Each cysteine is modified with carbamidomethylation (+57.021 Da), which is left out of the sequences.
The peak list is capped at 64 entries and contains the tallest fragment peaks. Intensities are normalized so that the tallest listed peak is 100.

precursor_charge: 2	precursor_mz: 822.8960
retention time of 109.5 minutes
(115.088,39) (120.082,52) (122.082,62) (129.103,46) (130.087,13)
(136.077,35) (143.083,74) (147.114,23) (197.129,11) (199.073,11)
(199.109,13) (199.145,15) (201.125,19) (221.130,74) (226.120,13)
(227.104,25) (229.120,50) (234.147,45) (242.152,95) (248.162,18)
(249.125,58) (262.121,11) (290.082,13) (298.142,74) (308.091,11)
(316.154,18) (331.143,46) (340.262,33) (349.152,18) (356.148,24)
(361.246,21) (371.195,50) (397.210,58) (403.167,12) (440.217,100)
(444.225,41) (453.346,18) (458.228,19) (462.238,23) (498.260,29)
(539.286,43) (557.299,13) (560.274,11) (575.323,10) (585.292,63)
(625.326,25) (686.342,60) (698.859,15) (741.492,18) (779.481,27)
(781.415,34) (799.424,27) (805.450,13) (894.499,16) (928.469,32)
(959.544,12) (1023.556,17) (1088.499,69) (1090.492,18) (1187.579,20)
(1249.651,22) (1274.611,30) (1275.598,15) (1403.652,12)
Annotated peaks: y1 at 147.114; y2 at 234.147; y3 at 397.210; y4 at 498.260; y5 at 585.292; y6 at 686.342; y7 at 799.424; y8 at 928.469; y9 at 1088.499; y10 at 1187.579; y11 at 1274.611; y12 at 1403.652; b1 at 143.083; b2 at 242.152; b3 at 371.195; b4 at 458.228; b5 at 557.299; y1-H2O at 129.103; y1-NH3 at 130.087; y7-H2O at 781.415; b4-H2O at 440.217; b5-H2O at 539.286; a1 at 115.088; int VE-CO at 201.125; int VE at 229.120; int CE at 290.082; int VES-H2O at 298.142; int VES at 316.154; int CEL at 403.167; imm. Y at 136.077
Hits:
  [Carbamyl]-VVESVCELTSTYSK, probability 0.90
Molecular formula: C69H113N17O27S | Monoisotopic mass: 1643.7713 Da | Backbone bonds with an ion: 13 of 13 | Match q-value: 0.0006 | Protein: Secreted cystatin, putative (8053082, B7PKZ0) | Protein's organism: Ixodes scapularis | Neutral mass: 1643.777 Da | Residues the ladder does not order: none

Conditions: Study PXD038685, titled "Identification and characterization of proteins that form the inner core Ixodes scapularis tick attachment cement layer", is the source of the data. Organisms in this study: Ixodes scapularis and Oryctolagus cuniculus. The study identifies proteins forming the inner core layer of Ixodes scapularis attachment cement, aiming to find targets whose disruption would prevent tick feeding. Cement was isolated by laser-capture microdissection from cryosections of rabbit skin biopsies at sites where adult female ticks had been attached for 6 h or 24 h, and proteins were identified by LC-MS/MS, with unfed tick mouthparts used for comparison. The protein sample was treated with trypsin for digestion. Instrument for these spectra: Q Exactive HF.